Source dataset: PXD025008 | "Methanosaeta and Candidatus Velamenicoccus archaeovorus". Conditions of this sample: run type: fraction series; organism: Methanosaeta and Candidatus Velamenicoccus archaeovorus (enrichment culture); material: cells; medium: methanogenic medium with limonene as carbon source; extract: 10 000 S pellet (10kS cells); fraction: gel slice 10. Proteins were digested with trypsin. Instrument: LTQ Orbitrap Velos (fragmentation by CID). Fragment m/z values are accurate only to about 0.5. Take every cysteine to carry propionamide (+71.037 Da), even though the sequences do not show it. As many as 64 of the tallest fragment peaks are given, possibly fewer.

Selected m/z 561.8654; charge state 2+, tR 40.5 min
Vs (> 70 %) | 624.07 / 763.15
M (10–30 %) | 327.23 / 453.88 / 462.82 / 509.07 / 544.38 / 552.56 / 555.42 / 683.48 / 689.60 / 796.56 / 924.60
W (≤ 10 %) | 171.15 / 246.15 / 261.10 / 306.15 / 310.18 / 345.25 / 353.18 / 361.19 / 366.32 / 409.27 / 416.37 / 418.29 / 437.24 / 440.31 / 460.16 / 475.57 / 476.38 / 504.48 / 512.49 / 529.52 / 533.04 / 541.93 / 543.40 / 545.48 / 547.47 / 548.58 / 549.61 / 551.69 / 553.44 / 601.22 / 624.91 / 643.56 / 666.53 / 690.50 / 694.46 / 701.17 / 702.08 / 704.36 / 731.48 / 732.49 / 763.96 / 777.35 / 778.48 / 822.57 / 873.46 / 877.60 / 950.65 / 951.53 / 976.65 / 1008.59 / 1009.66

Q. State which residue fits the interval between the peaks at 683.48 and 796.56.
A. Delta = 113.08; match: leucine or isoleucine (L/I) (residue mass 113.08).

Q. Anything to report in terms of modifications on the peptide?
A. The answer is no.

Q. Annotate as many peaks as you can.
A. y8^2 = 462.82 | y7 = 796.56 | y6 = 683.48 | y8 = 924.60 | y5 = 555.42 | b3 = 327.23 | b8 = 877.60 | b9 = 976.65 | b7 = 778.48 | y2 = 246.15 | y6-17 = 666.53 | y3 = 345.25 | b3-17 = 310.18 | a2 = 171.15

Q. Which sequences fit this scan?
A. VVQLQPIVVK, probability 99%

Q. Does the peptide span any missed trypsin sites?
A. Missed cleavages: none.

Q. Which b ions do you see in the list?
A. b3, b7, b8 and b9.

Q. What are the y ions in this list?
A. y2, y3, y5, y6, y7 and y8.

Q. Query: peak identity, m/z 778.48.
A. m/z 778.48, ion b7, the first 7 residues (VVQLQPI), charge 1+.